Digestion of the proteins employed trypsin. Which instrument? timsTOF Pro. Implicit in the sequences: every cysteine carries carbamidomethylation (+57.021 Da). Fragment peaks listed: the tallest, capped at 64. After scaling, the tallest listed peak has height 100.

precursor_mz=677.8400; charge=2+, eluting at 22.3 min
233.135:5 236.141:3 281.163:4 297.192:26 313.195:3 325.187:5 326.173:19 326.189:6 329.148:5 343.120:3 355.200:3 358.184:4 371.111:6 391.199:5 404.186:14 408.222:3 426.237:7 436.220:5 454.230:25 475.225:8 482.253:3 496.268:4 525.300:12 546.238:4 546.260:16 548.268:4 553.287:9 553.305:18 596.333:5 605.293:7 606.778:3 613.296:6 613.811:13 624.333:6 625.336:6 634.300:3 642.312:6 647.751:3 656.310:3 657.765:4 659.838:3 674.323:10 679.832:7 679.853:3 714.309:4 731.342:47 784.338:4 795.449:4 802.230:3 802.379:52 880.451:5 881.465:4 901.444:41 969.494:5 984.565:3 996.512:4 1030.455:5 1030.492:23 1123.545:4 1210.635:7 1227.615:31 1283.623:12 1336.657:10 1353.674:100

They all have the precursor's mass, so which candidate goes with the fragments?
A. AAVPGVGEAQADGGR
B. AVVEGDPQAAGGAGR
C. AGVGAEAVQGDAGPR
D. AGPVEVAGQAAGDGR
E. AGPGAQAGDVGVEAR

D (AGPVEVAGQAAGDGR).

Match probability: 99%
What each peak is: y4 (404.19) | y5 (475.23) | y6 (546.26) | y7 (674.32) | y8 (731.34) | y9 (802.38) | y10 (901.44) | y11 (1030.49) | y13^2+ (613.81) | y14 (1283.62) | y14^2+ (642.31) | b4 (325.19) | b5 (454.23) | b6 (553.31) | b7 (624.33) | b10 (880.45) | b13 (1123.55) | y7-18 (656.31) | y7-17^2+ (329.15) | y8-17 (714.31) | y13-17^2+ (605.29) | b5-18 (436.22) | a4 (297.19) | a5 (426.24) | a6 (525.30) | internal-PVE (326.17)